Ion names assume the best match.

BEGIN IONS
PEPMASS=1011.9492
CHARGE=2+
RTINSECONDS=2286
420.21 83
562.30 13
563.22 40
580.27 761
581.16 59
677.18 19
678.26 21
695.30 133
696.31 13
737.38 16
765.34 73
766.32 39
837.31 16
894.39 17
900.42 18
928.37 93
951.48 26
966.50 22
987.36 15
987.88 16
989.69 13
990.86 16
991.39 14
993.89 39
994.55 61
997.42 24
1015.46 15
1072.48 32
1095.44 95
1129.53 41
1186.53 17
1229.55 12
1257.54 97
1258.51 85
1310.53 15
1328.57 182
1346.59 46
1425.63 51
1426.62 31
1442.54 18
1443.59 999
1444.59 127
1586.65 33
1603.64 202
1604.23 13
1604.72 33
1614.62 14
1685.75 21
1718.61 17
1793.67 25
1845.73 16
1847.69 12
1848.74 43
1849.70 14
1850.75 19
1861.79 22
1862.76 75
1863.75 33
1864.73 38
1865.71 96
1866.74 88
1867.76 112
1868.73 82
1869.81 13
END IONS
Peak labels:
1443.59,y15+
580.27,y5+ or b2+
1603.64,y16+
1328.57,b11+
695.30,y6+
1444.59,y15+ M+1
1257.54,b10+
1095.44,y12+
928.37,b5+
1258.51,y13+
420.21,b1+
765.34,b4+
1848.74,b16+
1129.53,b8+
766.32,y7+
1072.48,b7+
951.48,y10+
997.42,b6-H2O+
678.26,y6-NH3+
1685.75,b15+
1186.53,b9+
1015.46,b6+
1310.53,b11-H2O+
1849.70,b16+ M+1
1614.62,b14+
696.31,y6+ M+1
Proposed sequence: [TMTpro]-DC[Carbamidomethyl]GQYSGGGAADGNAYR
Certainty: secure, 99%
Mods: a TMTpro tag on the N-terminus and carbamidomethylation on C2 | Formula: C76[13C]7H124N24[15N]2O31S | Error: +0.8 ppm | Explained intensity: 72% | From protein: Glucanase (KY5_2990c, A0A291Q8X3) | Location: 131-147 | Taxon: Streptomyces formicae | Observed mass: 2021.884 Da

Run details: Origin (species): Streptomyces formicae. The sample: material: whole-cell biomass; medium: SFM agar; time: 5 days growth. Cleaved with trypsin. Fragmentation: CID; instrument: Orbitrap Eclipse. Fragments were measured at unit resolution, so match them within 0.5 m/z.